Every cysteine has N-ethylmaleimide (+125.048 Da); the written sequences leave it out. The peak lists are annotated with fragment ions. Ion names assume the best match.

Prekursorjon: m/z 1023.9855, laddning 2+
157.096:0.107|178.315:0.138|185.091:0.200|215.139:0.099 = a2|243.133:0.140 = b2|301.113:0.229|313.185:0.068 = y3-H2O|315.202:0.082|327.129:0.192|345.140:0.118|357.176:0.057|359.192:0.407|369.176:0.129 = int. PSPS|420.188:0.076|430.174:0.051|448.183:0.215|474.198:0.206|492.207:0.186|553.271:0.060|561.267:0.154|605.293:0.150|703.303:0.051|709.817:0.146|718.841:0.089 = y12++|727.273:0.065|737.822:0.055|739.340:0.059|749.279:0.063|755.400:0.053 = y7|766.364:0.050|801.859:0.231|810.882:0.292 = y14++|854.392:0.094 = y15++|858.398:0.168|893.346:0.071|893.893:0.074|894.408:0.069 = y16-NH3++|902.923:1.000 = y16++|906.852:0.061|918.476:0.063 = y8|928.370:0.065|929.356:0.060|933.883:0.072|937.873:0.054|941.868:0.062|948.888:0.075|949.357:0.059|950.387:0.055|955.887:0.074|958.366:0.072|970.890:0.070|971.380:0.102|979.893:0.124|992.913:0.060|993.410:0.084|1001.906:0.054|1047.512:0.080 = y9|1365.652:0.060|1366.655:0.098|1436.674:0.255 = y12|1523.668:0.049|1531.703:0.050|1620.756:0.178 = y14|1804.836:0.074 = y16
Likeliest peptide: IEPSPSPYEEYSSHLQLA [0.90]
PTMs: none
Molecular formula: C92H135N21O32
Calculated monoisotopic mass: 2045.9582 Da
Mass error: -0.9 ppm
Bond coverage: 7 of 17
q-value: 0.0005
Source protein: Small ribosomal subunit protein uS5 (FGENESH: predicted gene_3.548, A0A061AXW8)
Precursor neutral mass: 2045.956 Da
Cleavage: one end was not made by the enzyme

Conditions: The study's record names Yarrowia lipolytica and Rhodotorula toruloides. The sample: strain: IFO0880; material: cells; method: label-free data-dependent acquisition, Orbitrap Fusion Lumos. Proteins were digested with trypsin. These are HCD spectra.